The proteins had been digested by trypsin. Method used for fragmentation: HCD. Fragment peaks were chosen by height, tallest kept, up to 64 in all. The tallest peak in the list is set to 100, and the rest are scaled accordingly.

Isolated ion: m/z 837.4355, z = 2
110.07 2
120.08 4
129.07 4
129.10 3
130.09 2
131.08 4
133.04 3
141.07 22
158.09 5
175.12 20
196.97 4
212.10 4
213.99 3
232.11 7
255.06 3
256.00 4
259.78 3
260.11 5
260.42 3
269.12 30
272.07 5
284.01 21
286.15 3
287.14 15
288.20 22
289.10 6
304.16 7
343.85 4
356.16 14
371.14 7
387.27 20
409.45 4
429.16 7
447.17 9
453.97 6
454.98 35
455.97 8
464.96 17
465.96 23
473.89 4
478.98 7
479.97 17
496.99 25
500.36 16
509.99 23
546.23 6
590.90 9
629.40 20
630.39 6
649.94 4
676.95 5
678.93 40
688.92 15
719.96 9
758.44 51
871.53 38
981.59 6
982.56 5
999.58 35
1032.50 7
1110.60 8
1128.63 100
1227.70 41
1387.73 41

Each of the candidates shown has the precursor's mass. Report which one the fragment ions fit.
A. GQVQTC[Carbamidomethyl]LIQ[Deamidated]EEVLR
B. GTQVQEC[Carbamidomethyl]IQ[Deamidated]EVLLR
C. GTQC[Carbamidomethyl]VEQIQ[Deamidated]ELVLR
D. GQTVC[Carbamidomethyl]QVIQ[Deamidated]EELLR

C

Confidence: almost certain, 99%
Ions assigned: a2 = 131.08, imm C(cam) = 133.04, b2-H2O = 141.07, y1-NH3 = 158.09, y1 = 175.12, int(C[Carbamidomethyl]V-CO) = 232.11, int(C[Carbamidomethyl]V) = 260.11, b3-H2O = 269.12, b3 = 287.14, y2 = 288.20, int(QC[Carbamidomethyl]) = 289.10, y3 = 387.27, b4-H2O = 429.16, b4 = 447.17, y4 = 500.36, b5 = 546.23, y5 = 629.40, y6 = 758.44, y7 = 871.53, y8-NH3 = 982.56, y8 = 999.58, y9 = 1128.63, y10 = 1227.70, y11 = 1387.73